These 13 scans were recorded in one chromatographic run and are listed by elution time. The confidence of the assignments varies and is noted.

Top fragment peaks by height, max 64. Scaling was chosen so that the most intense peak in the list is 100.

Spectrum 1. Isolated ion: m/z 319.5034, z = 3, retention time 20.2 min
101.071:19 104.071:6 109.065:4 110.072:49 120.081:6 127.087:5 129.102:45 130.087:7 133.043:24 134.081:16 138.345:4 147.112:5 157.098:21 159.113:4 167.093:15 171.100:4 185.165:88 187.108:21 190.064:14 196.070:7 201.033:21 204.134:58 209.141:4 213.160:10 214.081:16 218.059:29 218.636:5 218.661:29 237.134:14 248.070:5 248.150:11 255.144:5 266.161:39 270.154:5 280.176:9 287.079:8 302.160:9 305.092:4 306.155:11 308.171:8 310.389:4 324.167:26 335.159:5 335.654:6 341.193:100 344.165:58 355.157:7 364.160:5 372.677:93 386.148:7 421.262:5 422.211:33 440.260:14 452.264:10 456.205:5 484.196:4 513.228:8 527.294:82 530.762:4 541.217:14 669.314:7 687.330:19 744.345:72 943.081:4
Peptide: IVGC[+57.0215]SVH[+57.0215]K
Match probability: 75%
Alternative assignments: nothing close
Fragment annotation:
immonium H 110.07
y1-18 129.10
y1-17 130.09
immonium C(cam) 133.04
y1 147.11
int(VG) 157.10
int(SV-28) 159.11
y2^2+ 171.10
a2 185.17
int(SV) 187.11
int(GC[+57.0215]-28) 190.06
b2 213.16
int(GC[+57.0215]) 218.06
int(C[+57.0215]S) 248.07
y4-18^2+ 255.14
int(GC[+57.0215]S-18) 287.08
int(GC[+57.0215]S) 305.09
y2-17 324.17
y5-18^2+ 335.16
y5-17^2+ 335.65
y2 341.19
y5^2+ 344.17
y6-17^2+ 364.16
y6^2+ 372.68
y7^2+ 422.21
y3 440.26
y4 527.29
int(C[+57.0215]SVH[+57.0215]) 541.22
y5-18 669.31
y5 687.33
y6 744.35

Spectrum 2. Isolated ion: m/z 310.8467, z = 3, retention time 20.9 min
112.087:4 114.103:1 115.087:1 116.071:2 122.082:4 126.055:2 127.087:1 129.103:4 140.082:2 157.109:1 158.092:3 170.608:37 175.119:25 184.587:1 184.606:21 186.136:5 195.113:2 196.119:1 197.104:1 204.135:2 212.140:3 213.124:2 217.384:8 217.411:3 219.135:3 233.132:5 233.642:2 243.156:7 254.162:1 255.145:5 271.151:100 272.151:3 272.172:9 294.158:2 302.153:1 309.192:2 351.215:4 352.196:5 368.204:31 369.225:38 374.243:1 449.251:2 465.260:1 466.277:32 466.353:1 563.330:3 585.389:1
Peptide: [+57.0215]-RGPPPPPR
Match probability: 70%
Alternative assignments: nothing close
Fragment annotation:
immonium R-17 112.09
y1-18 157.11
y1-17 158.09
y1 175.12
b3^2+ 184.61
a1 186.14
int(PP) 195.11
b4^2+ 233.13
y4^2+ 233.64
a2 243.16
y2-18 254.16
y2-17 255.15
b2 271.15
y2 272.17
y3-18 351.22
y3-17 352.20
b3 368.20
y3 369.23
y4-17 449.25
b4 465.26
y4 466.28
y5 563.33

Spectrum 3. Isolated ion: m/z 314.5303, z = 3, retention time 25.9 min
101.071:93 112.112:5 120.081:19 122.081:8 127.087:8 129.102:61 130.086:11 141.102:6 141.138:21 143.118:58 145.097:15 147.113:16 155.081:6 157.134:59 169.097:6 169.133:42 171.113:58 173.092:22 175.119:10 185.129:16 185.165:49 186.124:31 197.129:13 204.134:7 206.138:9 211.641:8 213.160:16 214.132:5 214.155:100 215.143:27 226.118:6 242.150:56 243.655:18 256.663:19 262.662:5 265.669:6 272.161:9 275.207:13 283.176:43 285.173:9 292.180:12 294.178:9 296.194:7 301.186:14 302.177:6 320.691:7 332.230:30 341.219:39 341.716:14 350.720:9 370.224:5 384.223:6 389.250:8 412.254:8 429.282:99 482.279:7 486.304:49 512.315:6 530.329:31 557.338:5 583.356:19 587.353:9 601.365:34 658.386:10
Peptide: [+57.0215]-ALVATPGKK
Match probability: 70%
Alternative assignments: nothing close
Fragment annotation:
a1 101.07
int(PG-28) 127.09
y1-18 129.10
y1-17 130.09
int(VA-28) 143.12
int(AT-28) 145.10
y1 147.11
int(PG) 155.08
int(VA) 171.11
int(AT) 173.09
int(LV-28) 185.17
int(GK) 186.12
int(LV) 213.16
a2 214.16
y4^2+ 215.14
b2 242.15
y5-18^2+ 256.66
y5^2+ 265.67
int(VAT) 272.16
y2 275.21
int(PGK) 283.18
y6-18^2+ 292.18
y6^2+ 301.19
y3 332.23
b3 341.22
y7-18^2+ 341.72
y7^2+ 350.72
int(TPGK) 384.22
b4 412.25
y4 429.28
y5-18 512.32
y5 530.33
y6-18 583.36
y6 601.37

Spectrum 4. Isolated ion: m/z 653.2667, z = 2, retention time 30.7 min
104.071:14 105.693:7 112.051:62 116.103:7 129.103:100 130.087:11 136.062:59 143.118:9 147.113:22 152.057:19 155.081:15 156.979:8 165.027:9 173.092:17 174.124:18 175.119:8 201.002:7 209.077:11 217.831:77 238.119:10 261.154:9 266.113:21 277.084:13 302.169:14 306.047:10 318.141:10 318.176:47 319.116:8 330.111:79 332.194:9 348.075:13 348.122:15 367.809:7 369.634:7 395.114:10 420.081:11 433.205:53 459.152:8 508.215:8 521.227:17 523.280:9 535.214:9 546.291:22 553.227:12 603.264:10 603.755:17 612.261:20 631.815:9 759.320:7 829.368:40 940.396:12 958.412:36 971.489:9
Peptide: EAM[+15.9949]ED[-18.0106]GEIDGNK
Match probability: 70%
Alternative assignments: EAM[+15.9949]EDGE[-18.0106]IDGNK (prob. 20%)
Same sequence; the site is what is uncertain.
Protein match: Nucleolin (NCL, P19338)
Fragment annotation, taking the likeliest candidate:
y1-18 129.10
y1-17 130.09
y1 147.11
a2 173.09
y2 261.15
y3 318.18
b3-18 330.11
b3 348.12
y4 433.21
b4-18 459.15
y10-64^2+ 521.23
y5 546.29
y10^2+ 553.23
y8 829.37
y9-18 940.40
y9 958.41

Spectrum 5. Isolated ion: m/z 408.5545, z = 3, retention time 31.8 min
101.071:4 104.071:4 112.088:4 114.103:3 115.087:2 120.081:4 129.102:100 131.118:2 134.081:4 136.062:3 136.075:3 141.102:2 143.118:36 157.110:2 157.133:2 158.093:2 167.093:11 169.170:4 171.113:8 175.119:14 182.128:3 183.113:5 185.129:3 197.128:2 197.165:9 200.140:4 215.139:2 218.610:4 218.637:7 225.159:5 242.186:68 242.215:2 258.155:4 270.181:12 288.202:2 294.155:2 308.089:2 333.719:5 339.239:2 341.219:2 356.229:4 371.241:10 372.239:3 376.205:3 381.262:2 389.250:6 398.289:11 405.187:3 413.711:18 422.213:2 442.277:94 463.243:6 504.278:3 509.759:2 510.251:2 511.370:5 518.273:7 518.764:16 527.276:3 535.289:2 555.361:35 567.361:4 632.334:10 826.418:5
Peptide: AVQVH[+57.0215]QDTLR
Match probability: 75%
Alternative assignments: nothing close
Fragment annotation:
immonium Q 101.07
immonium R-17 112.09
a2 143.12
y1-18 157.11
y1-17 158.09
b2 171.11
y1 175.12
y2 288.20
y3-18 371.24
y3 389.25
y6^2+ 413.71
int(QVH[+57.0215]) 422.21
y7^2+ 463.24
y4 504.28
y8-18^2+ 518.27
y8-17^2+ 518.76
y8^2+ 527.28
y5 632.33
y6 826.42

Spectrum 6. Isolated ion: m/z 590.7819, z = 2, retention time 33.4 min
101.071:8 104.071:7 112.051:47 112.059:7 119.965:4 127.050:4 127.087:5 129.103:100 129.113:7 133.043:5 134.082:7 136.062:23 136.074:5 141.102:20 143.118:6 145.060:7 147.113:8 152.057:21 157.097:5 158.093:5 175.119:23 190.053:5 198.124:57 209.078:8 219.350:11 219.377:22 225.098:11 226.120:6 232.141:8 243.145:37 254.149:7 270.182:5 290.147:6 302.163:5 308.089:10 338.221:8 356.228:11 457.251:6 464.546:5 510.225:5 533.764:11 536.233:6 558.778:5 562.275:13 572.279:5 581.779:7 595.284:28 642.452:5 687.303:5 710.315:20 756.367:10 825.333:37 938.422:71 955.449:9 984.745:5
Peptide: [+57.0215]-GKLDDYQER
Match probability: 50%
Alternative assignments: GK[+57.0215]LDDYQER (prob. 20%)
Same sequence; the site is what is uncertain.
Fragment annotation, taking the likeliest candidate:
immonium Q 101.07
immonium R 129.11
immonium Y 136.07
y1-17 158.09
y1 175.12
b2-17 226.12
b2 243.15
b3-18 338.22
b3 356.23
y8^2+ 533.76
parent-18^2+ 581.78
y4 595.28
y5 710.32
y6 825.33
y7 938.42

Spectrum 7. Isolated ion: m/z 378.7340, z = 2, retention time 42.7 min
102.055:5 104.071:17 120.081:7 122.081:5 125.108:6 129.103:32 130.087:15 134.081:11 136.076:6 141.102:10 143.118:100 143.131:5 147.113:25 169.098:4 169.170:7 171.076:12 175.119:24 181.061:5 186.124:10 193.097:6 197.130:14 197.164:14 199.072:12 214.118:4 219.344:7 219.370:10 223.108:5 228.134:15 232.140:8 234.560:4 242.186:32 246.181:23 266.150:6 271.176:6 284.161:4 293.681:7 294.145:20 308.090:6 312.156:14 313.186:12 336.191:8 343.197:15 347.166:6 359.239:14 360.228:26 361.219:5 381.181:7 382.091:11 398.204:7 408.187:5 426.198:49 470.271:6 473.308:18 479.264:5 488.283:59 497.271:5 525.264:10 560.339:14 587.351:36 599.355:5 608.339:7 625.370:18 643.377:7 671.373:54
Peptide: LT[-18.0106]SLNVK
Match probability: 90%
Alternative assignments: nothing close
Molecular formula: C34H61N9O10 | Matched intensity: 25%
Fragment annotation:
y1-18 129.10
y1-17 130.09
y1 147.11
b2 197.13
y2 246.18
b3-18 266.15
b3 284.16
y6-18^2+ 313.19
y3-17 343.20
y3 360.23
int(T[-18.0106]SLN) 398.20
y4 473.31
y5 560.34
y6-18 625.37
y6 643.38

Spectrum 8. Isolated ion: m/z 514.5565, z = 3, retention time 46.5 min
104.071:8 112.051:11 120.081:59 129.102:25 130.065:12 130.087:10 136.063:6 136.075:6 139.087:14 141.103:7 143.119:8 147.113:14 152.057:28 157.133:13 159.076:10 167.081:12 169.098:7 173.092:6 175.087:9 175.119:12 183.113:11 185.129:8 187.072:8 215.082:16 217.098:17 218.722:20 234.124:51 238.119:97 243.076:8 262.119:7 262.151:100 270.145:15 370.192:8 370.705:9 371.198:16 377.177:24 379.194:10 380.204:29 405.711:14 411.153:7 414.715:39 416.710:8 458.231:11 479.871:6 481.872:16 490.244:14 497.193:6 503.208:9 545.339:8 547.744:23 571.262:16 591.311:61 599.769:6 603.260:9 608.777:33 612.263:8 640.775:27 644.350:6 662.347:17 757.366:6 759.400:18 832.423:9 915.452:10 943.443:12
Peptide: NFGEDM[+15.9949]DD[+57.0215]ERLK
Match probability: 35%
Alternative assignments: NFGEDM[+15.9949]D[+57.0215]DERLK (prob. 35%)
Same sequence; the site is what is uncertain.
Fragment annotation, taking the likeliest candidate:
immonium F 120.08
y1-18 129.10
y1-17 130.09
y1 147.11
a2 234.12
b2 262.12
y6^2+ 416.71
y4 545.34
y8^2+ 547.74
y9-18^2+ 603.26
y10-64^2+ 608.78
y9^2+ 612.26
y10^2+ 640.78
y6 832.42
y7-64 915.45

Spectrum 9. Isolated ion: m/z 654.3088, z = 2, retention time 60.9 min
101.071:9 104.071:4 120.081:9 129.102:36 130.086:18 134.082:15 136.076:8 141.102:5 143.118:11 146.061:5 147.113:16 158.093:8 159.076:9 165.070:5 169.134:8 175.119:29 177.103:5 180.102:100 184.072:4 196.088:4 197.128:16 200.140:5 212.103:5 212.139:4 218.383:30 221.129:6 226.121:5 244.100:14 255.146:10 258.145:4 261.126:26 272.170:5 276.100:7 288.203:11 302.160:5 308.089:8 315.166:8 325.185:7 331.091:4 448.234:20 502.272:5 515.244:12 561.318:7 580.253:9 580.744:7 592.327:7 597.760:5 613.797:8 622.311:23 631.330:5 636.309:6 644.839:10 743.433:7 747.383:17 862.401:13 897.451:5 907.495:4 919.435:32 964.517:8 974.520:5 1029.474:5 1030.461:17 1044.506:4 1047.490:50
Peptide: LM[+15.9949]QGDE[+57.0215]IC[+57.0215]LR
Match probability: 75%
Alternative assignments: nothing close
Fragment annotation:
immonium Q 101.07
y1-17 158.09
y1 175.12
b2-64 197.13
b2 261.13
y2 288.20
b3-64 325.19
y3 448.23
y8-18^2+ 515.24
y4 561.32
y9^2+ 597.76
parent-64^2+ 622.31
y5 747.38
y6 862.40
y7 919.44
y8-18 1029.47
y8-17 1030.46
y8 1047.49

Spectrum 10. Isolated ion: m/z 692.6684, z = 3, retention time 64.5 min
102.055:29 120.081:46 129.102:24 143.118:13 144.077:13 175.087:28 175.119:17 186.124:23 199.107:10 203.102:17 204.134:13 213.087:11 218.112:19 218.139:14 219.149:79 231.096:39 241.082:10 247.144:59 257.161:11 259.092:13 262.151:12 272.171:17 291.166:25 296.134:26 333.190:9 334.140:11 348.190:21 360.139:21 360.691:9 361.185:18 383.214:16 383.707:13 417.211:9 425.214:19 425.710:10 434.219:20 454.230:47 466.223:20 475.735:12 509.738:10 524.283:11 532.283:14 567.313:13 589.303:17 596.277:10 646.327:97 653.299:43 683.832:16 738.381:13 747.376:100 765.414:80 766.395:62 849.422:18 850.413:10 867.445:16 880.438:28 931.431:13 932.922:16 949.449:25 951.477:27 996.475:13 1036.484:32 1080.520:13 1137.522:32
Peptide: TH[+57.0215]SVNGITEEADPTIYSGK
Match probability: 70%
Alternative assignments: nothing close
Fragment annotation:
immonium E 102.06
y1-18 129.10
y2-18 186.12
y2 204.13
y3 291.17
b2 296.13
int(TEE) 360.14
y7^2+ 383.21
b8-18^2+ 425.21
b8-17^2+ 425.71
b8^2+ 434.22
y4 454.23
y5 567.31
b5 596.28
b6 653.30
y7 765.41
b8-18 849.42
b8-17 850.41
y8 880.44
y9 951.48
b9 996.48
y10 1080.52

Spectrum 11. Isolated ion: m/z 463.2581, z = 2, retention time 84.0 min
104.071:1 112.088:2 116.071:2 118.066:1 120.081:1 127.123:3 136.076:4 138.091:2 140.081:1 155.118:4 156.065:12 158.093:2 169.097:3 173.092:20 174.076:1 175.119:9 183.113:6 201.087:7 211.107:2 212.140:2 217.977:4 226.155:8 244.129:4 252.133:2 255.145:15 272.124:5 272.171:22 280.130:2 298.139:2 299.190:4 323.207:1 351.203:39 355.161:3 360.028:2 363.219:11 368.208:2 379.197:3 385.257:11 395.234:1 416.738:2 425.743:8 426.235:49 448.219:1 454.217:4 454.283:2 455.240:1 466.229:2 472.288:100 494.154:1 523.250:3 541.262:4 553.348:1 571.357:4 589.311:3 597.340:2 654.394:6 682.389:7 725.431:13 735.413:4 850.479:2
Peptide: unidentified

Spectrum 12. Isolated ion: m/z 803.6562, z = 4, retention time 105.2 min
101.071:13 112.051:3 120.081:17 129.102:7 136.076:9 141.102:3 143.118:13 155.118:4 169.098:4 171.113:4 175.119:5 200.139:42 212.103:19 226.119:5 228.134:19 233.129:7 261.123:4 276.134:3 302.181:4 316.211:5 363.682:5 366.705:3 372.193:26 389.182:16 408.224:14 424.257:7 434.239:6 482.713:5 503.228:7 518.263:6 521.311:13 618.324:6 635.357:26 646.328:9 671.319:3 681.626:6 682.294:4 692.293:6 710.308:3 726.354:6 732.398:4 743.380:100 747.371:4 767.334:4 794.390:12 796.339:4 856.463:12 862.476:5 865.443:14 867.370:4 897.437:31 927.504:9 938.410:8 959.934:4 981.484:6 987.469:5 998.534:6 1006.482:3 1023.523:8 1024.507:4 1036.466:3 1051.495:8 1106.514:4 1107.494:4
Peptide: [+57.0215]-AVPNPVINPYQPAPPSGYFM[+15.9949]AAIPQTQNR
Match probability: 35%
Alternative assignments: nothing close
Fragment annotation:
a1 101.07
immonium F 120.08
immonium Y 136.08
int(PA-28) 141.10
int(PA) 169.10
y1 175.12
a2 200.14
int(PN) 212.10
int(QP) 226.12
b2 228.13
int(PY-28) 233.13
int(PY) 261.12
y6-17^2+ 363.68
y6^2+ 372.19
int(PYQ) 389.18
int(VPNP) 408.22
int(NPVI) 424.26
int(NPYQ) 503.23
y4 518.26
int(PNPVI) 521.31
b6-17 618.32
b6 635.36
y5 646.33
y6-17 726.35
y6 743.38
y7 856.46
b8 862.48
y16^2+ 897.44
y8 927.50
y18^2+ 981.48
y9 998.53

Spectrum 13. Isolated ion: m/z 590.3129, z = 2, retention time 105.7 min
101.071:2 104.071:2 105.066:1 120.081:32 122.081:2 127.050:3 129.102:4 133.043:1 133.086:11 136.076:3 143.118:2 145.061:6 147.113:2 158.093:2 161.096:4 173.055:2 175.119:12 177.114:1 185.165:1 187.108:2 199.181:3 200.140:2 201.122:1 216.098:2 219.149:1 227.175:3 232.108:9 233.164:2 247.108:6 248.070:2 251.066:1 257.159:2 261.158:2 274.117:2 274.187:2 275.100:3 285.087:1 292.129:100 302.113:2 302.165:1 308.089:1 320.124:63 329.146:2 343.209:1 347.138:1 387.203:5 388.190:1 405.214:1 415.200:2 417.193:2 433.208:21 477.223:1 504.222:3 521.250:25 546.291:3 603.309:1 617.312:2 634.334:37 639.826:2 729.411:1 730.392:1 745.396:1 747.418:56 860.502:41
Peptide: [+57.0215]-DFIILSC[+57.0215]VR
Match probability: 65%
Alternative assignments: D[+57.0215]FIILSC[+57.0215]VR (prob. 20%)
Same sequence; the site is what is uncertain.
Protein match: Regulator of nonsense transcripts 1 (UPF1, Q92900)
Fragment annotation, taking the likeliest candidate:
immonium F 120.08
immonium C(cam) 133.04
a1 145.06
y1-17 158.09
b1 173.06
y1 175.12
int(II-28) 199.18
int(LS) 201.12
int(II) 227.18
int(FI-28) 233.16
int(SC[+57.0215]) 248.07
y2-17 257.16
int(FI) 261.16
y2 274.19
a2 292.13
b2-18 302.11
b2 320.12
int(SC[+57.0215]V) 347.14
a3 405.21
b3-18 415.20
y3-17 417.19
b3 433.21
y4-17 504.22
y4 521.25
b4 546.29
y5-17 617.31
y5 634.33
y6-18 729.41
y6-17 730.39
y6 747.42
y7 860.50

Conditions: The biological source of the sample is Homo sapiens. Sample details: material: CD4+ T helper cells (TH0 culture); treatment: UV crosslinking; extract: oligo-dT RNA interactome capture eluate, RNase treated. Protein cleavage by trypsin. Spectra were acquired by HCD fragmentation; the instrument was Q Exactive HF.